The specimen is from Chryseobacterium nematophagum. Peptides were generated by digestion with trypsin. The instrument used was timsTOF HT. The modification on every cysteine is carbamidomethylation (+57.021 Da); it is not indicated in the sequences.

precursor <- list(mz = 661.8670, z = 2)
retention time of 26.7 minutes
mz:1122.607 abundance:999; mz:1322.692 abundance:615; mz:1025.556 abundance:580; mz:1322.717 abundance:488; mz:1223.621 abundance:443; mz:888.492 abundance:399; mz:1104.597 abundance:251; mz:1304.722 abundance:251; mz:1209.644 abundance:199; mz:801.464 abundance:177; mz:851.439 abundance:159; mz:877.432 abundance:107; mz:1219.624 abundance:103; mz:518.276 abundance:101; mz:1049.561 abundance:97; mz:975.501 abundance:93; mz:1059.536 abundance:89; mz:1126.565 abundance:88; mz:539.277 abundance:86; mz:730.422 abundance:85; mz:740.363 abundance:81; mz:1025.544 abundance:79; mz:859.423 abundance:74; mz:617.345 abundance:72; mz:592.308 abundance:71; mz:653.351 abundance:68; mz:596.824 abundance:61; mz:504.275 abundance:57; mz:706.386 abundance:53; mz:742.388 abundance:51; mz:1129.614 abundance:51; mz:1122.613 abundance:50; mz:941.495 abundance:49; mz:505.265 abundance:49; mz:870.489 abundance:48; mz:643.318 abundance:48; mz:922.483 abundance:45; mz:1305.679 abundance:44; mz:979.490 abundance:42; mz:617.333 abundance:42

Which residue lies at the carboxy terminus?
Lysine (K)

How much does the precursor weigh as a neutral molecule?
Using (m/z − 1.00728) × 2, the mass is 1321.719 Da.

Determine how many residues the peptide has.
The peptide has 12 residues.

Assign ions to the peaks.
{"1122.61": "y10", "1025.56": "y9", "1322.72": "precursor", "888.49": "y8", "1104.60": "y10-H2O", "1209.64": "y11", "801.46": "y7", "1059.54": "b10-H2O", "539.28": "b10²⁺", "730.42": "y6", "617.35": "y5", "653.35": "precursor-NH3²⁺", "504.28": "y9-H2O²⁺", "706.39": "b7", "870.49": "y8-H2O", "922.48": "b9-H2O"}

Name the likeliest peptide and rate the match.
LSPHSAIFSHVK
Probability: 99%

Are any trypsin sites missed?
There are none.

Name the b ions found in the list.
b7 and b10.

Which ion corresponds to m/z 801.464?
mz=801.464; ion=y7; description=the last 7 residues (AIFSHVK), charge 1+